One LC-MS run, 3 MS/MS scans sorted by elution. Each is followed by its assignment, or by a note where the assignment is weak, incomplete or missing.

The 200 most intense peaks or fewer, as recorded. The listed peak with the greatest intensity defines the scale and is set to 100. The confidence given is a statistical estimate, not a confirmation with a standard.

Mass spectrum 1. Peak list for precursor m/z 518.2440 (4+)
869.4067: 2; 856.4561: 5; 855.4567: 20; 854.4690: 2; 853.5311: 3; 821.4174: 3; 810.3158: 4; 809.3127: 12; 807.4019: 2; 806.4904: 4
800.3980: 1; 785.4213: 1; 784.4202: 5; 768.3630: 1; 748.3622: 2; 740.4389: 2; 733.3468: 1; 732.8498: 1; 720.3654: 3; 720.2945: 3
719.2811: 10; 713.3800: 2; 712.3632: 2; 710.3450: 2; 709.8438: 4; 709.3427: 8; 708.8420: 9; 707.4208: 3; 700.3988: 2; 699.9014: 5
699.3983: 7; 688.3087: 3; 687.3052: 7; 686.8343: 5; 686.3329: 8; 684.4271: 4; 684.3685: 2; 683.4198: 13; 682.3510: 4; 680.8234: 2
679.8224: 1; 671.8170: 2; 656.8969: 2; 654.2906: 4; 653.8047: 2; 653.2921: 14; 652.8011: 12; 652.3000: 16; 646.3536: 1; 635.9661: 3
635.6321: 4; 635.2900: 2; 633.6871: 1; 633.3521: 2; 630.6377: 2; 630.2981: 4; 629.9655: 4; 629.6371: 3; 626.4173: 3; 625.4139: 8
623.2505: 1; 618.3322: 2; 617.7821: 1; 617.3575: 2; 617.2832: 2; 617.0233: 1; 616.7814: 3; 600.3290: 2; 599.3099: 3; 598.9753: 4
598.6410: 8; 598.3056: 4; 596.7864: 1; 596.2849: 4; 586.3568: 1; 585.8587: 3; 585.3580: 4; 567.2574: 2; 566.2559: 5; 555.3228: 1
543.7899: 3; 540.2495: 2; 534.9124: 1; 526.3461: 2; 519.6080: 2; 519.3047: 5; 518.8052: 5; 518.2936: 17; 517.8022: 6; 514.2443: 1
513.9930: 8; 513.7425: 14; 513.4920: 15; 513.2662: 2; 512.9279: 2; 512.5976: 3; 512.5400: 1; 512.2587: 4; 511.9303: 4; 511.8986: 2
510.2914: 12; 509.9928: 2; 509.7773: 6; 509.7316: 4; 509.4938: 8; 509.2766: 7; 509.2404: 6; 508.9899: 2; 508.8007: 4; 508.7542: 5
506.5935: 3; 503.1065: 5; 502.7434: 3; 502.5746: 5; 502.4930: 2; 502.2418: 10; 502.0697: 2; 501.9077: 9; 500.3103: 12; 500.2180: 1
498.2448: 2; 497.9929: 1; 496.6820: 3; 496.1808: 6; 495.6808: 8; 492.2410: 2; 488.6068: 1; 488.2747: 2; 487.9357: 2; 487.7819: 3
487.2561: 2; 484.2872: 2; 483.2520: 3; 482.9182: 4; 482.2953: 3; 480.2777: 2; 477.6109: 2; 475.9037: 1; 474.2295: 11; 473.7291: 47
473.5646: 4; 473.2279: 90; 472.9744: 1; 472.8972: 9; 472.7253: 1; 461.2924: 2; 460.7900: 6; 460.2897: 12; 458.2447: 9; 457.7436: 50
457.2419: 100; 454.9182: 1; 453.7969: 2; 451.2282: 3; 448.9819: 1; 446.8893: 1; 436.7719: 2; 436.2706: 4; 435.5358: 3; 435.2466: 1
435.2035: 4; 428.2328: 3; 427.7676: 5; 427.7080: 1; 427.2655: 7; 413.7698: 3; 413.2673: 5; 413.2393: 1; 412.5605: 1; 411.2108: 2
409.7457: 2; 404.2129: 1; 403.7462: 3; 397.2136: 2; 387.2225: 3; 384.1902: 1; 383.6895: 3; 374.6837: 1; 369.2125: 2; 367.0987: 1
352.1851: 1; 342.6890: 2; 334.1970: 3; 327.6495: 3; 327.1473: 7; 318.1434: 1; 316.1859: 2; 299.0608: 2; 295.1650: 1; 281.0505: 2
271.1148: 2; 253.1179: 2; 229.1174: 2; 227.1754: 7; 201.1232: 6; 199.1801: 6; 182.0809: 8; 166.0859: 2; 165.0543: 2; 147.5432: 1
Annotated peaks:
- y1+, 166.0859
- a2+, 201.1232
- b2+, 229.1174
- y5-H2O++, 318.1434
- y5++, 327.1473
- y5++ iso1, 327.6495
- y6-H2O++, 374.6837
- y6++, 383.6895
- y6++ iso1, 384.1902
- b12+++, 435.2035
- b12+++ iso1, 435.5358
- y3+, 451.2282
- b13+++, 472.8972
- b13+++ iso1, 473.2279
- b13+++ iso2, 473.5646
- b14+++, 501.9077
- b14+++ iso1, 502.2418
- b14+++ iso2, 502.5746
- prec-H2O++++, 513.4920
- prec-NH3++++, 513.7425
- prec-NH3++++ iso1, 513.9930
- prec-NH3++++ iso2, 514.2443
- b15+++, 540.2495
- y4+, 566.2559
- y4+ iso1, 567.2574
- b11++, 616.7814
- b11++ iso1, 617.2832
- b11++ iso2, 617.7821
- b12++, 652.3000
- b12++ iso1, 652.8011
- y5+, 653.2921
- y5+ iso1, 654.2906
- b13++, 708.8420
- b13++ iso1, 709.3427
- b13++ iso2, 709.8438
- b13++ iso3, 710.3450
- b6-H2O+, 713.3800
- y6-H2O+, 748.3622
Sequence: VEM[Oxidation]ARKEDADAALSDERF isolated at M+1, 0.80

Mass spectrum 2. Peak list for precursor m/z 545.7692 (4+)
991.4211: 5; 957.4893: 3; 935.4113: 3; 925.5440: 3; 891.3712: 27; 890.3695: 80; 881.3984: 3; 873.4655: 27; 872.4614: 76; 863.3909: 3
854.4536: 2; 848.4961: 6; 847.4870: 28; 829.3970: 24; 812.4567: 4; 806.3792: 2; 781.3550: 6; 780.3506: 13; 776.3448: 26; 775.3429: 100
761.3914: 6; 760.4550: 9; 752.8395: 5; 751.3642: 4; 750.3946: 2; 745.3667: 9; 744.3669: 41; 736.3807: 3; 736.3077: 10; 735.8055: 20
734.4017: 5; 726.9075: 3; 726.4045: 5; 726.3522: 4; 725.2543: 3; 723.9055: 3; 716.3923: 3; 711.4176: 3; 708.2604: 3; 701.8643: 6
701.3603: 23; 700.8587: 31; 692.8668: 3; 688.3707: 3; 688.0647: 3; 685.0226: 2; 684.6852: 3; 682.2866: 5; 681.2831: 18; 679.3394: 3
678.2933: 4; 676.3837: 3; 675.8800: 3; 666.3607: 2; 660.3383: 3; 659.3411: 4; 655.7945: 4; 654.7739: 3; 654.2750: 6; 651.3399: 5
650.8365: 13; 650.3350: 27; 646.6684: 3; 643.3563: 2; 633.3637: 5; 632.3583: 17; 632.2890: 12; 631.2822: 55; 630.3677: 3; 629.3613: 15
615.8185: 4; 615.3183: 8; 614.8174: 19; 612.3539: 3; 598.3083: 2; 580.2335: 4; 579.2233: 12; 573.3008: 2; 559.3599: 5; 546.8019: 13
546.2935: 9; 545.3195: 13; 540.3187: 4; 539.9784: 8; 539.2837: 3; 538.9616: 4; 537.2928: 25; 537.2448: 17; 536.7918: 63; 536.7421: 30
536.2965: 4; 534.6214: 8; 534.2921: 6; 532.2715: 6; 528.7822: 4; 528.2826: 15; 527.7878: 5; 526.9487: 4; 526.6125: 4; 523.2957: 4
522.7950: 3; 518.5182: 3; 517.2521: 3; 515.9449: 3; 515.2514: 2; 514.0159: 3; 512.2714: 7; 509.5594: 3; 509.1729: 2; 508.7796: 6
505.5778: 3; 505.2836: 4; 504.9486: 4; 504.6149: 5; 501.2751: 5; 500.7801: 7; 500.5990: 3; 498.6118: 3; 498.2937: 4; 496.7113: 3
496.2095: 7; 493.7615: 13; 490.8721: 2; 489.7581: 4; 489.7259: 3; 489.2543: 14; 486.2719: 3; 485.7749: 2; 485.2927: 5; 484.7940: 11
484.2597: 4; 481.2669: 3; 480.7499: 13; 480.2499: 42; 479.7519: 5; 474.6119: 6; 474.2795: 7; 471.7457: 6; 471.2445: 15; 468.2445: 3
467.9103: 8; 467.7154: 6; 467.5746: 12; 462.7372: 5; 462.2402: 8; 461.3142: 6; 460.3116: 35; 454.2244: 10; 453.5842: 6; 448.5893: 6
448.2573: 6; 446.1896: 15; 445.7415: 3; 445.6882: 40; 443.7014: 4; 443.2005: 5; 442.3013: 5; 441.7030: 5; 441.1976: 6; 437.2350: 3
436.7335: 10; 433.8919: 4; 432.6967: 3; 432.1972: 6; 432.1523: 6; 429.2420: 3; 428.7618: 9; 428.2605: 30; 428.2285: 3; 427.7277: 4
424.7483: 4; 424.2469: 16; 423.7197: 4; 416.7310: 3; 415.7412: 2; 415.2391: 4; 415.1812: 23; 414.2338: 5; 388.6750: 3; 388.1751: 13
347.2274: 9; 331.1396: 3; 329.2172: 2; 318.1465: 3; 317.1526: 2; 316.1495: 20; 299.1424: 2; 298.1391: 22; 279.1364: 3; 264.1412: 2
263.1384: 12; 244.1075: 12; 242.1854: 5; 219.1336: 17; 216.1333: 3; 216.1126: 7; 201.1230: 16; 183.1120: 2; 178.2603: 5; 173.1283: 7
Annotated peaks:
- y7++, 428.2605
- y7++ iso1, 428.7618
- b8-H2O++, 432.1972
- b8-H2O++ iso1, 432.6967
- y11+++, 433.8919
- y12+++, 467.5746
- b9-H2O++, 467.7154
- y12+++ iso1, 467.9103
- y12+++ iso2, 468.2445
- y8++, 485.7749
- y8++ iso1, 486.2719
- y13+++, 500.5990
- y10++, 614.8174
- y10++ iso1, 615.3183
- y10++ iso2, 615.8185
- y11++, 650.3350
- y11++ iso1, 650.8365
- y11++ iso2, 651.3399
- b12-H2O++, 654.2750
- b12-H2O++ iso1, 654.7739
- b6+, 681.2831
- b6+ iso1, 682.2866
- y12++, 700.8587
- y12++ iso1, 701.3603
- y12++ iso2, 701.8643
- y13++, 750.3946
- b7+, 780.3506
- b7+ iso1, 781.3550
- b8-H2O+, 863.3909
- b8+, 881.3984
Sequence: HALDEDVTAEEDPRDKARL, 0.75

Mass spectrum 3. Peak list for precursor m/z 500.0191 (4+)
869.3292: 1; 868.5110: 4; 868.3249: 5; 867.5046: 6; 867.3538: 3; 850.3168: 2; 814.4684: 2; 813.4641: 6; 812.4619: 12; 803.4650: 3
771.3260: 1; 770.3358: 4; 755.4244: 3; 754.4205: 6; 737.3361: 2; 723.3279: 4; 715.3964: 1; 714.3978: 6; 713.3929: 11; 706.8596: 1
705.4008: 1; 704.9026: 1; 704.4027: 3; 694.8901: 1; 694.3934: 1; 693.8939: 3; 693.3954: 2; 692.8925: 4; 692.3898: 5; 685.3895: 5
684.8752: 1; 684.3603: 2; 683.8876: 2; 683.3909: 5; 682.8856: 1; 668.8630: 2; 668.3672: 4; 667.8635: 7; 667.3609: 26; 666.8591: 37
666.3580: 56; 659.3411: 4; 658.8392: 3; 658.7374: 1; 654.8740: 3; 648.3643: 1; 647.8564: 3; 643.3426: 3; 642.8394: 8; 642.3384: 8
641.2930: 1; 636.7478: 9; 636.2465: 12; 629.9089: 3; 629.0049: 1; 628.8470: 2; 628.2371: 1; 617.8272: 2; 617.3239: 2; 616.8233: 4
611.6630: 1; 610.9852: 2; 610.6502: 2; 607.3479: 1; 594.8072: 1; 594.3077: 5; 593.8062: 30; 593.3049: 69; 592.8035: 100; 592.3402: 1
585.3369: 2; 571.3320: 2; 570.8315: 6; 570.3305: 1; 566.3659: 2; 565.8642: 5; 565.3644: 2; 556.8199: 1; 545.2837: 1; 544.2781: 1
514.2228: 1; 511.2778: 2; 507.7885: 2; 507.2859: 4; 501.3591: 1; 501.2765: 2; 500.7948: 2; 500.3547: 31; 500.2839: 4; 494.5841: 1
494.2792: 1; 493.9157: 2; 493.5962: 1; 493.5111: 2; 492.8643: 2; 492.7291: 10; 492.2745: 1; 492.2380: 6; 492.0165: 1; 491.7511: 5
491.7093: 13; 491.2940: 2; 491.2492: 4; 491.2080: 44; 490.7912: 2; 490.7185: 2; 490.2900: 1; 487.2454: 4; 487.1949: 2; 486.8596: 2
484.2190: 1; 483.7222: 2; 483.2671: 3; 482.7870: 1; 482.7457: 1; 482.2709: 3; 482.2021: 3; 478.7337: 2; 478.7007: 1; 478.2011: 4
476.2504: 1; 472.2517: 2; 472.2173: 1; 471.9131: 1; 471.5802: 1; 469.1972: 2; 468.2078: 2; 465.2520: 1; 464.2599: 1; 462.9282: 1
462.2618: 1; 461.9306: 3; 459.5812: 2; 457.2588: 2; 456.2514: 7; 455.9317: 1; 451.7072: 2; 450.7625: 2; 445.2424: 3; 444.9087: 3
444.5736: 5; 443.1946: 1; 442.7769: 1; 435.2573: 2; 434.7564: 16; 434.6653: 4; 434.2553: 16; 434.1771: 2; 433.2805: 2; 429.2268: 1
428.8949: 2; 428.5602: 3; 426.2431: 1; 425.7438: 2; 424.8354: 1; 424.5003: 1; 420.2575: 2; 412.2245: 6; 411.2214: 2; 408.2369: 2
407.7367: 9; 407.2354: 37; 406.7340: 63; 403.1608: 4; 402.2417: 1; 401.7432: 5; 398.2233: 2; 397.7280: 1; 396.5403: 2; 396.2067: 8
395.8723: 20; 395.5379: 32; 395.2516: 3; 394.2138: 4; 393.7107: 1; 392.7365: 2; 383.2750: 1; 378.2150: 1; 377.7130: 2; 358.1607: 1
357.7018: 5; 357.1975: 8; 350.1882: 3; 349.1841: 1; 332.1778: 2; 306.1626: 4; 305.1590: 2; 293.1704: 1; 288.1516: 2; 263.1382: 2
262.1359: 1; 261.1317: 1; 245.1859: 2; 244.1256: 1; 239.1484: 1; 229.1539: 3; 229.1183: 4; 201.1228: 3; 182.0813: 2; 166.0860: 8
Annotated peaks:
- y5+++, 229.1539
- b2-NH3+, 239.1484
- b5++, 293.1704
- b6++, 357.1975
- b6++ iso1, 357.7018
- y3-H2O+, 383.2750
- y10+++, 395.5379
- y10+++ iso1, 395.8723
- y10+++ iso2, 396.2067
- y10+++ iso3, 396.5403
- b7-H2O++, 397.7280
- b7-NH3++, 398.2233
- b7++, 406.7340
- b7++ iso1, 407.2354
- b7++ iso2, 407.7367
- b7++ iso3, 408.2369
- y11+++, 428.5602
- y11+++ iso1, 428.8949
- y11+++ iso2, 429.2268
- b4+, 472.2517
- y9++, 544.2781
- b5+, 585.3369
- y10++, 592.8035
- y10++ iso1, 593.3049
- y10++ iso2, 593.8062
- y10++ iso3, 594.3077
- y11++, 642.3384
- y11++ iso1, 642.8394
- y11++ iso2, 643.3426
- b6+, 713.3929
- b6+ iso1, 714.3978
- b6+ iso2, 715.3964
- b7+, 812.4619
- b7+ iso1, 813.4641
- b7+ iso2, 814.4684
Sequence: RVSELQVPGDDDQRLRL isolated at M+1, 0.75

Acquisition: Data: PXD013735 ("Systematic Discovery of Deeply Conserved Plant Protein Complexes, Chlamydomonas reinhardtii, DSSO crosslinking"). The sample comes from Chlamydomonas reinhardtii. Proteins were cut into peptides with chymotrypsin. Instrument = Orbitrap Fusion Lumos; fragmentation = CID.